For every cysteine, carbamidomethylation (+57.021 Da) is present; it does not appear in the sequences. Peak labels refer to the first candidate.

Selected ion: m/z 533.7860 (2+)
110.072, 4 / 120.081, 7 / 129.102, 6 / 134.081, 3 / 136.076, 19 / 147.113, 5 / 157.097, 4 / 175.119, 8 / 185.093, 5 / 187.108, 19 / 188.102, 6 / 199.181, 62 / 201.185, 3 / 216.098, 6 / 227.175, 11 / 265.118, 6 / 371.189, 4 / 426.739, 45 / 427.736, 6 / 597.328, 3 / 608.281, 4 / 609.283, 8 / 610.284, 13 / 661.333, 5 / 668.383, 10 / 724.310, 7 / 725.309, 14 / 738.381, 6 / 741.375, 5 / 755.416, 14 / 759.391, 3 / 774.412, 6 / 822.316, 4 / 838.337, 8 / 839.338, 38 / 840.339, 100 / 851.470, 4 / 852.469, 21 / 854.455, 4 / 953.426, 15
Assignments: 426.739 y8++ | 852.469 y8+ | 187.108 a2+ | 755.416 y7+ | 668.383 y6+ | 175.119 y1+ | 110.072 H immonium
Plausible peptides:
  DVPSGSVHLR, probability 0.90
Molecular formula: C45H75N15O15 | Precursor mass error: +0.7 ppm | Matched intensity: 23% | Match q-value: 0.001

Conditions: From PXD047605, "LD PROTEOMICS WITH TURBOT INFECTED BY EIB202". Organism(s): Scophthalmus maximus. Protein cleavage by trypsin. For these measurements the instrument was Q Exactive HF and fragmentation was done by HCD.